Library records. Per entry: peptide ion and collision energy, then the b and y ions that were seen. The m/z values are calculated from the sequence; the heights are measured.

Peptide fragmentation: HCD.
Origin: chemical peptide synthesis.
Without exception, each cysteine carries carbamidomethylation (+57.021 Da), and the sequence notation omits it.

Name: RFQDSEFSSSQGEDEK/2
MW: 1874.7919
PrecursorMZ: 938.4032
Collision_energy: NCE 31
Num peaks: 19
147.11 375 y1
276.16 874 y2
391.18 500 y3
520.22 125 y4
547.26 999 b4
577.25 624 y5
763.34 375 b6
792.34 250 y7
879.37 125 y8
910.41 500 b7
966.40 250 y9
997.44 250 b8
1084.47 250 b9
1113.47 125 y10
1171.50 375 b10
1299.56 375 b11
1329.54 375 y12
1485.62 250 b13
1600.65 500 b14

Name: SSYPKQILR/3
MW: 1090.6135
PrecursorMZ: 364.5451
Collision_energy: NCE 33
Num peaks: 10
175.07 110 b2
175.12 799 y1
288.20 799 y2
329.22 160 y5^2
377.75 470 y6^2
401.29 440 y3
459.28 60 y7^2
529.35 999 y4
657.44 699 y5
754.49 629 y6

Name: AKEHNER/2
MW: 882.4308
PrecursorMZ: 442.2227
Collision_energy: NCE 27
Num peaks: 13
175.12 120 y1
200.14 240 b2
278.14 50 y4^2
304.16 20 y2
329.18 110 b3
342.66 90 y5^2
406.70 370 y6^2
418.20 160 y3
466.24 50 b4
555.26 529 y4
684.31 999 y5
709.33 10 b6
812.40 10 y6

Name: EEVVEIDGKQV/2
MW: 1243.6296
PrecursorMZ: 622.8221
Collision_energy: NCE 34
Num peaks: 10
246.14 140 y2
259.09 999 b2
358.16 500 b3
431.26 220 y4
457.23 90 b4
546.29 260 y5
659.37 270 y6
788.41 240 y7
887.48 330 y8
986.55 190 y9

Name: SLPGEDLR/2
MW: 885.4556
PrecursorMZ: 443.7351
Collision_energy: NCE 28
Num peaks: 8
175.12 10 y1
201.12 80 b2
288.20 210 y2
343.68 999 y6^2
403.23 20 y3
532.27 30 y4
589.29 180 y5
686.35 440 y6

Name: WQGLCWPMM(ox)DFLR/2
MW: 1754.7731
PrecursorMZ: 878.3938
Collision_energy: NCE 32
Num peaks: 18
175.12 144 y1
288.20 55 y2
315.15 344 b2
372.17 389 b3
435.27 278 y3
463.22 55 y7^2
485.25 44 b4
550.30 78 y4
556.26 33 y8^2
645.28 22 b5
697.33 33 y5
828.37 44 y6
925.43 999 y7
1111.51 278 y8
1271.54 311 y9
1384.62 44 y10
1441.64 411 y11
1569.70 33 y12